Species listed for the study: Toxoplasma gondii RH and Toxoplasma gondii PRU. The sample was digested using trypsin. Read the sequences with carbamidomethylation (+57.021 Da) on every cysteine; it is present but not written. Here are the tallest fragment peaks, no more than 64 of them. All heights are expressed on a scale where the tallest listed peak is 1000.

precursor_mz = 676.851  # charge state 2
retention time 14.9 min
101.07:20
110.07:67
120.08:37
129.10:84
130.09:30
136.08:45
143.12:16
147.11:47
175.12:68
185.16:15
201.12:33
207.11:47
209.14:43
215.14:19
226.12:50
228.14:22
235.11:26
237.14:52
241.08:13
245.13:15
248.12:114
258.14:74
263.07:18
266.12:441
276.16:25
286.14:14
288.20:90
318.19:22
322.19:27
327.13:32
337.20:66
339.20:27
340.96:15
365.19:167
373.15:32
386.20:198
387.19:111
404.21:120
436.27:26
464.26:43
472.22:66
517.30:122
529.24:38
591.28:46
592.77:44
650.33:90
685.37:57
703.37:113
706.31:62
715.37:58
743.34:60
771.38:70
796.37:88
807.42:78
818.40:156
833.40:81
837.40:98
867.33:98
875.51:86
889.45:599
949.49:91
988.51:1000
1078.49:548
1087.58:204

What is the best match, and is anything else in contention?
GAHVVGEWIQEK
Estimated confidence: 99%

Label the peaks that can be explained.
101.07 a2+, 110.07 imm(H), 129.10 y1-H2O+, 130.09 y1-NH3+, 147.11 y1+, 209.14 internal HV-CO, 237.14 internal HV, 248.12 b3-H2O+, 258.14 y2-H2O+, 266.12 b3+, 276.16 y2+, 286.14 internal VGE, 337.20 a4+, 365.19 b4+, 373.15 internal GEW, 386.20 y3-H2O+, 387.19 y3-NH3+, 404.21 y3+, 436.27 a5+, 464.26 b5+, 517.30 y4+, 650.33 b7+, 685.37 y5-H2O+, 703.37 y5+, 818.40 b8-H2O+, 889.45 y7+, 949.49 b9+, 988.51 y8+, 1087.58 y9+

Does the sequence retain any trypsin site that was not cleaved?
Missed cleavages: none.

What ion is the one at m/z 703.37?
You are looking at y5+ at m/z 703.37, which corresponds to the last 5 residues (WIQEK), charge 1+.

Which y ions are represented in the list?
y1, y2, y3, y4, y5, y7, y8 and y9.

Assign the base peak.
The annotation at m/z 988.51 is y8+, which stands for the last 8 residues (VGEWIQEK), charge 1+.